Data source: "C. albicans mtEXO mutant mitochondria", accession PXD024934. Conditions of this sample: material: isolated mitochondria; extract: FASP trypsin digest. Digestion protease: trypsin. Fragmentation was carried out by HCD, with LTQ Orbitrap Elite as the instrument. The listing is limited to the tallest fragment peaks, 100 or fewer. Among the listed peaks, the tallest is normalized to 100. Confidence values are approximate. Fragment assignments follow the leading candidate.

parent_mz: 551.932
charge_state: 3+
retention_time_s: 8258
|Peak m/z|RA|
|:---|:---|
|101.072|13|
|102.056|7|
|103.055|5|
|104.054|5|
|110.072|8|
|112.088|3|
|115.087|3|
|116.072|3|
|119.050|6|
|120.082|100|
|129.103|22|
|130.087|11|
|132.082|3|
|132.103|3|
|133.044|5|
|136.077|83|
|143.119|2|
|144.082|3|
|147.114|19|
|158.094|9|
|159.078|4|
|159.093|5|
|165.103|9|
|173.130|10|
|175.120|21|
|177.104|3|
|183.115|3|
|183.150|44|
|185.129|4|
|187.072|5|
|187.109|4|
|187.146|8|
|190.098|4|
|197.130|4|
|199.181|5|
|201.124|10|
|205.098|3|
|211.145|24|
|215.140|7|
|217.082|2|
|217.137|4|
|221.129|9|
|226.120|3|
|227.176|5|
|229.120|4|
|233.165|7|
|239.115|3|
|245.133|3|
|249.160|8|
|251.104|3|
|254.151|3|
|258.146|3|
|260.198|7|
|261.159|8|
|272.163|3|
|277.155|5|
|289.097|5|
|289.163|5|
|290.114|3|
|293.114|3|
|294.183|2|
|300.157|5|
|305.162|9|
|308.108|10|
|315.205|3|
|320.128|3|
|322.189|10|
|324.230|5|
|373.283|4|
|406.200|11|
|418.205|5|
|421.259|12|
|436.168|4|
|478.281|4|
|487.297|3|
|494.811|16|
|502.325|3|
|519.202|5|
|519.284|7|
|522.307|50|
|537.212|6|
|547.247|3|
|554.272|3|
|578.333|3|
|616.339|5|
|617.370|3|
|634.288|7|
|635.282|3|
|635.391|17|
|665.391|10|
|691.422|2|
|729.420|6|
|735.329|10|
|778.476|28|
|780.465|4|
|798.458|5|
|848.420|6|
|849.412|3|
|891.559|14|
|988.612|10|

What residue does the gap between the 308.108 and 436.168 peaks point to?
Observed difference: 128.060. Matching residue: glutamine (Q). Residue mass: 128.059.

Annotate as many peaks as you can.
175.12 (y1 +R) | 322.19 (y2 +F) | 421.26 (y3 +V) | 522.31 (y4 +T) | 635.39 (y5 +L) | 798.46 (y6 +Y) | 308.11 (b2 +FC(+57.02)) | 436.17 (b3 +Q) | 537.21 (b4 +T) | 158.09 (y1-17) | 305.16 (y2-17) | 519.20 (b4-18) | 320.13 (int FGD) | 101.07 (imm. Q) | 112.09 (imm. R-17) | 120.08 (imm. F) | 133.04 (imm. C(cam)) | 136.08 (imm. Y)

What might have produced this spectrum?
FC(+57.02)QTFGDYLTVFR, probability 99%
Likely co-fragmented peptide: IPILYELIK [z=2] - 147.11 (y1) | 211.15 (b2) | 260.20 (y2) | 324.23 (b3) | 373.28 (y3) | 502.33 (y4) | 665.39 (y5) | 729.42 (b6) | 778.48 (y6) | 891.56 (y7) | 988.61 (y8)